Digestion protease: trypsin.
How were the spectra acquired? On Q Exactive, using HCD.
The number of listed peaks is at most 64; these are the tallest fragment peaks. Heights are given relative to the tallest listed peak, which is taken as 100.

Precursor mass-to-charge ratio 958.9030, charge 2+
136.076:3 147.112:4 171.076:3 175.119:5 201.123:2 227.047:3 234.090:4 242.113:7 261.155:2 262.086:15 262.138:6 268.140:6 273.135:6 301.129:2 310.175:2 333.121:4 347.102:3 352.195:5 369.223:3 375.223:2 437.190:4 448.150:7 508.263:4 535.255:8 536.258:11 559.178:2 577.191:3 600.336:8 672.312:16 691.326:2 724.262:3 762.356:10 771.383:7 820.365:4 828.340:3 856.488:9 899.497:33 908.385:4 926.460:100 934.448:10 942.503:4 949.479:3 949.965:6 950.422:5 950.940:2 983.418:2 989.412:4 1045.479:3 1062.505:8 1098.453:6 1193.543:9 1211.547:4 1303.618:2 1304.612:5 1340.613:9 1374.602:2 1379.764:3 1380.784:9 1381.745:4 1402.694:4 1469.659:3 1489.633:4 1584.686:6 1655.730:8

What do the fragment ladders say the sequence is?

The precursor ion (m/z 958.9030, charge 2+) has a neutral mass of 1915.791 Da.

In the y series, reading runs from the C-terminus and begins at water plus a proton (19.018):
y1 147.112: +128.094 = K
y2 262.138: +115.026 = D
y3 375.223: +113.085 = L/I
y4 535.255: +160.032 = C(+57.02)
y5 672.312: +137.057 = H
y6 771.383: +99.071 = V
y7 934.448: +163.065 = Y
y8 1062.505: +128.057 = Q
y9 1193.543: +131.038 = M
y10 1340.613: +147.070 = F
y11 1469.659: +129.046 = E
y12 1584.686: +115.027 = D
y13 1655.730: +71.044 = A
Spacing between the final y ion and MH+: 261.07 = a gap consistent with C(+57.02) + T, or M(+15.99) + N

b ions: N-terminus first, starting mass one proton (1.007):
b2 262.086: +261.079 = a gap consistent with C(+57.02) + T, or M(+15.99) + N
b3 333.121: +71.035 = A
b4 448.150: +115.029 = D
b5 577.191: +129.041 = E
b6 724.262: +147.071 = F

Combined: [gap 261.079]ADEFMQYVHC[Carbamidomethyl]LDK. These steps give only the mass of each gap. L = Leu or Ile.

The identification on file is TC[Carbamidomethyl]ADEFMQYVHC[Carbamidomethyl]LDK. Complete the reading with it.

TC[Carbamidomethyl] weighs 261.078, for the gap of 261.079.
Its calculated mass is 1915.790 Da, and the precursor gives 1915.791.

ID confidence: 0.99
Interpreted peaks: [(147.112, "y1 +K"), (262.138, "y2 +D"), (375.223, "y3 +L"), (535.255, "y4 +C[Carbamidomethyl]"), (672.312, "y5 +H"), (771.383, "y6 +V"), (934.448, "y7 +Y"), (1062.505, "y8 +Q"), (1193.543, "y9 +M"), (1340.613, "y10 +F"), (1469.659, "y11 +E"), (1584.686, "y12 +D"), (1655.730, "y13 +A"), (908.385, "y14^2 +C[Carbamidomethyl]"), (262.086, "b2 +TC[Carbamidomethyl]"), (333.121, "b3 +A"), (448.150, "b4 +D"), (577.191, "b5 +E"), (724.262, "b6 +F"), (828.340, "b13^2"), (1045.479, "y8-NH3"), (559.178, "b5-H2O"), (234.090, "a2"), (347.102, "int C[Carbamidomethyl]AD"), (136.076, "imm Y")]